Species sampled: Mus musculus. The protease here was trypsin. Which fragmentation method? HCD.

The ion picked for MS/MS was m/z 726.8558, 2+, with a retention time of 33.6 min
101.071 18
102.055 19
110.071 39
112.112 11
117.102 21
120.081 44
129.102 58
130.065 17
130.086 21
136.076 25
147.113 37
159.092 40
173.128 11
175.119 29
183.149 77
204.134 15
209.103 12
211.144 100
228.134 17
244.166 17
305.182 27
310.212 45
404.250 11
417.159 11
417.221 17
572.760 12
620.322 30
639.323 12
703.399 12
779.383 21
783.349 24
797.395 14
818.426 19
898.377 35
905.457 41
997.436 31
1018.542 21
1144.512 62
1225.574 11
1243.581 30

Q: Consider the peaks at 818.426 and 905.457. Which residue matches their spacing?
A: Spacing 87.031 -> serine (S), residue mass 87.032.

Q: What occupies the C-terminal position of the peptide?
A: Lysine (K)

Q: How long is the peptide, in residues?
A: Residue count: 13.

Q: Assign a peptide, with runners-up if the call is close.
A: WTM(ox)LSN(deam)AVEVTGK (good) or W(ox)TMLSN(deam)AVEVTGK (speculative)

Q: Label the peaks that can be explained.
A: y1 +K 147.11; y2 +G 204.13; y3 +T 305.18; y4 +V 404.25; y7 +AVE 703.40; y8 +N(deam) 818.43; y9 +S 905.46; y10 +L 1018.54; y1-H2O 129.10; y1-NH3 130.09; b3-H2O 417.16; Imm-E 102.06; Imm-W 159.09

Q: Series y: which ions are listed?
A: y1, y2, y3, y4, y7, y8, y9 and y10.

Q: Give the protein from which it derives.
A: Alpha-1B-glycoprotein (A1bg, Q19LI2), residues 114 to 126.